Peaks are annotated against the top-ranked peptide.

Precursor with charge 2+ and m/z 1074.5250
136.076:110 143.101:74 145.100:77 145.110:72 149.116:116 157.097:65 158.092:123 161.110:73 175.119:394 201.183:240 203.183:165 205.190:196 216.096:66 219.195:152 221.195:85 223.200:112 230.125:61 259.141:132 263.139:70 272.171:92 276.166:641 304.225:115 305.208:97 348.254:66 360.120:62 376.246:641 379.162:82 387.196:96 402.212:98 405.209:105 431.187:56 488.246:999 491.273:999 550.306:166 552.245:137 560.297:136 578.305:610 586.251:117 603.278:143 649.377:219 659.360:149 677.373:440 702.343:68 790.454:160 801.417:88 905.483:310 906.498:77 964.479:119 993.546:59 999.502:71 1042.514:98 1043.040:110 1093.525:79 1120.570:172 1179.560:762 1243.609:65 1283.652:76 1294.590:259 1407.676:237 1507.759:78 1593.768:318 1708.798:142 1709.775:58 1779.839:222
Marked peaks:
Imm-Y	136.076
y1-NH3	158.092
y1	175.119
internal SQ	216.096
y2-NH3	259.141
internal YV	263.139
y2	276.166
cleaved tag	305.208
a1	348.254
b1	376.246
internal SQY	379.162
y3-H2O	387.196
y3	405.209
y4-CH4SO	488.246
b2	491.273
a3	550.306
y4	552.245
b3-H2O	560.297
b3	578.305
a4	649.377
b4-H2O	659.360
b4	677.373
b5	790.454
b6	905.483
precursor-CH4SO++	1042.514
b8	1120.570
y10-CH4SO	1179.560
b9	1283.652
y11-CH4SO	1294.590
y12-CH4SO	1407.676
y14-CH4SO	1593.768
y15-CH4SO	1708.798
Likeliest peptide: (itraq8)-ADSVIDSQYVVDM(ox)ETR
Estimated confidence: almost certain
Close rivals: none close
Modifications: an iTRAQ 8-plex tag on the N-terminus and oxidation on M13 | Theoretical neutral mass: 2147.0359 Da | Mass error: -0.2 ppm | Intensity explained: 73% | Backbone bonds with an ion: 12 of 15 | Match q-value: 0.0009 | Source protein: glutamate--tRNA ligase (GluRS_2, B7GCT6) | Protein's organism: Phaeodactylum tricornutum | Precursor neutral mass: 2147.035 Da | Order taken from the database: S7-Q8, V10-D12

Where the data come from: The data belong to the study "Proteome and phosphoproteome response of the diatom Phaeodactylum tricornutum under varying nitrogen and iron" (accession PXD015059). Source species: Phaeodactylum tricornutum. The proteins had been digested by trypsin. For these measurements the instrument was LTQ Orbitrap Velos.